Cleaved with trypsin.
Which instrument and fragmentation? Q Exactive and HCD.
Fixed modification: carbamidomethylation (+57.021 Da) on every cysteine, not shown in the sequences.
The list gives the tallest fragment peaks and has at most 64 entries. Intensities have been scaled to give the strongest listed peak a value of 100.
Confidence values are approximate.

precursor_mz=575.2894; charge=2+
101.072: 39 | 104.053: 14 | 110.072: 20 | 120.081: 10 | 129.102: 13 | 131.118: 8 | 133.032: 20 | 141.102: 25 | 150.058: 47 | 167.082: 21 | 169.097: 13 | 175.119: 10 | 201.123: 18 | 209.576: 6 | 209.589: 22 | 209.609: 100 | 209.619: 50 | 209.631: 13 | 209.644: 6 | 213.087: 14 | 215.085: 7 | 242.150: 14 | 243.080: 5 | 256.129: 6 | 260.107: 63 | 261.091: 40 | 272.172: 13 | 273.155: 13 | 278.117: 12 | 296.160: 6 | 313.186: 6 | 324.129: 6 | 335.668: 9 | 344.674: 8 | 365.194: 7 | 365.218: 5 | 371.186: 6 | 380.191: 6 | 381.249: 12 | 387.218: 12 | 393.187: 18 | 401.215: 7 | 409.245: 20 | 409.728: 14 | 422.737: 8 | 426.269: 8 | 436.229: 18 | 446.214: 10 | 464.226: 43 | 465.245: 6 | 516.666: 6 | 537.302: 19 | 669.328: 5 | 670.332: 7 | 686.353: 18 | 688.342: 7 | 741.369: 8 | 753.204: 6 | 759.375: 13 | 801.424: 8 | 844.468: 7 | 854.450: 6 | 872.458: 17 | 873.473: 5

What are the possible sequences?
APSAHPPTLQM
How sure: almost certain, 98%
Not ruled out: nothing close

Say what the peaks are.
- Q immonium, 101.072
- M immonium, 104.053
- H immonium, 110.072
- a2, 141.102
- y1, 150.058
- b2, 169.097
- b3, 256.129
- y2-H2O, 260.107
- y2-NH3, 261.091
- y2, 278.117
- int. PPT, 296.160
- b8-H2O++, 371.186
- b8++, 380.191
- int. PSAH, 393.187
- int. PPTL, 409.245
- a5, 436.229
- b5-H2O, 446.214
- b5, 464.226
- int. PPTLQ, 537.302
- y6-NH3, 669.328
- y6, 686.353
- b8-H2O, 741.369
- b8, 759.375
- a9, 844.468
- b9-H2O, 854.450
- b9, 872.458

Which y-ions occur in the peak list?
y1, y2 and y6.